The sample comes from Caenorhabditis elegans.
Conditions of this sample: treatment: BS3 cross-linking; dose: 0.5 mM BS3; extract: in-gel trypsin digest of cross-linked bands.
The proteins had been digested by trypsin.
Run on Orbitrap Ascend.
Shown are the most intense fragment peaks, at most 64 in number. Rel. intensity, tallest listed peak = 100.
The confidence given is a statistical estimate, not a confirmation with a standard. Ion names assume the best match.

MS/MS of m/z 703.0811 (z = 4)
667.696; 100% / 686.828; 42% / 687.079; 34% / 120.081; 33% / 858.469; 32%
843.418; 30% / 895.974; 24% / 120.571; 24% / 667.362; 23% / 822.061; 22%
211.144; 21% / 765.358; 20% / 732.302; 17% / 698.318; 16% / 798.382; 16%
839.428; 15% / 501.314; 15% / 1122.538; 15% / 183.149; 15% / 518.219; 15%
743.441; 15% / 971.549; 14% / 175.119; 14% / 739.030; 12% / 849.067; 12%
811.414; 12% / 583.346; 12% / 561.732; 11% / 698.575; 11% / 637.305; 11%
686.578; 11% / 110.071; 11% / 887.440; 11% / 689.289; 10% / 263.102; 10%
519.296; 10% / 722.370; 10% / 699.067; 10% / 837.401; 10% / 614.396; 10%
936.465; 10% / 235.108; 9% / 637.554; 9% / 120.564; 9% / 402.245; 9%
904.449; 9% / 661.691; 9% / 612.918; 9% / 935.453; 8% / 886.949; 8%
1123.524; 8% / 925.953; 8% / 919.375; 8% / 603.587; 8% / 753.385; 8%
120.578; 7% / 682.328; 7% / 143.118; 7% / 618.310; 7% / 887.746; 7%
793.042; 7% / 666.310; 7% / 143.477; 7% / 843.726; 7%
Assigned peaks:
imm H	110.071
imm F	120.081
y1	175.119
a2	235.108
b2	263.102
y3	402.245
y4	501.314
y5	614.396
y21^4	637.554
y22^4	666.310
p-CH4SO^4	687.079
p-H2O^4	698.575
y6	743.441
y14-CH4SO^2	811.414
y14^2	843.418
y7	858.469
y8	971.549
Interpretation: FDNTDKRC[+57.0215]SPFGM[+15.9949]EHLDEIVVQR, probability 0.90
Modifications: carbamidomethylation on C8 and oxidation on M13
Formula: C119H185N35O40S2
Calculated monoisotopic mass: 2808.2959 Da
Error: -0.2 ppm
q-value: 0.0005
Precursor neutral mass: 2808.295 Da
Order not fixed by the main ion series: N3-S9, P10-H15, V21-Q22